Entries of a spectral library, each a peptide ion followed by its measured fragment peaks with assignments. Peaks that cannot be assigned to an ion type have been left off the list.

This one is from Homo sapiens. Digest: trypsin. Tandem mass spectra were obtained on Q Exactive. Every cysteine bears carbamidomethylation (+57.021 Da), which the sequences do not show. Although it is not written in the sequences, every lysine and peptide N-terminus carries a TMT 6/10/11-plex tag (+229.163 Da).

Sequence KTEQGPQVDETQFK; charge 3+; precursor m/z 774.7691
BEGIN PEAKS
101.071|0.105 "imm Q"
230.170|1.000 "whole tag"
283.139|0.063 "internal QGP"
376.276|0.394 "y1"
409.262|0.286 "b3^2"
473.291|0.242 "b4^2"
501.802|0.262 "b5^2"
523.343|0.288 "y2"
550.330|0.164 "b6^2"
587.427|0.140 "b1"
634.372|0.095 "y3-NH3"
651.405|0.095 "y3"
721.408|0.145 "b9^2"
752.447|0.142 "y4"
817.516|0.099 "b3"
881.485|0.122 "y5"
917.584|0.112 "a4"
945.577|0.090 "b4"
996.517|0.118 "y6"
1002.595|0.108 "b5"
1227.708|0.217 "b7"
END PEAKS
Assignment confidence: 99%